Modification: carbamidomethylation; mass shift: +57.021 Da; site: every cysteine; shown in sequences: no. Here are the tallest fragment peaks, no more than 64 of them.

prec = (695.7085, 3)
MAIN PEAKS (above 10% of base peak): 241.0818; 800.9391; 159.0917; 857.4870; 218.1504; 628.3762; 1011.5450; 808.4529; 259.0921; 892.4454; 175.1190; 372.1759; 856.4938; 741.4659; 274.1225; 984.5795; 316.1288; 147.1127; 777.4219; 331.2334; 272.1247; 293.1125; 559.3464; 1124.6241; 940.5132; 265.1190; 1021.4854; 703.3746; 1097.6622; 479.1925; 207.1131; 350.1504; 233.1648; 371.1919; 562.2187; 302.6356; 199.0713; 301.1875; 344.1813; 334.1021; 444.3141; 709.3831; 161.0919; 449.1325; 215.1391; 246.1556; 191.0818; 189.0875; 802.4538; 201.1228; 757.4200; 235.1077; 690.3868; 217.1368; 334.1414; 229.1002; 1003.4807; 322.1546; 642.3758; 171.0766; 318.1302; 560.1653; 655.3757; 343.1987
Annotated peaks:
m/z 159.0917: Imm-W
m/z 175.1190: y1+
m/z 241.0818: b2-H2O+
m/z 259.0921: b2+
m/z 318.1302: internal STE
m/z 344.1813: a3+
m/z 372.1759: b3+
m/z 628.3762: y5+
m/z 642.3758: y10++
m/z 741.4659: y6+
m/z 757.4200: y12++
m/z 800.9391: y13++
m/z 856.4938: y7+
m/z 857.4870: y14++
m/z 984.5795: y8+
m/z 1097.6622: y9+
Proposed sequence: [Acetyl]-SELLSTEWLKDLPLKDR
Confidence: 90%
Mods: acetylation on the N-terminus
Chemical formula: C94H153N23O30
Calculated mass: 2084.1154 Da
Mass error: -5.6 ppm
Matched intensity: 37%
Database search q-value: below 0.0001
Protein match: 14-3-3 protein zeta:delta (EmuJ_001060100, A0A068YL65)
Location: 2-18
Residues whose order the peaks leave open: S1-E2, T6-E7, P13-D16

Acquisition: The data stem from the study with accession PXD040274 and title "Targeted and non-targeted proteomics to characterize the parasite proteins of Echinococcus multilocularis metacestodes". Sample: Echinococcus multilocularis. Sample conditions: material: metacestode vesicle tissue; method: nanoLC C18, Q Exactive, data-dependent label-free. Proteins were subjected to digestion with trypsin. Fragmentation method: HCD.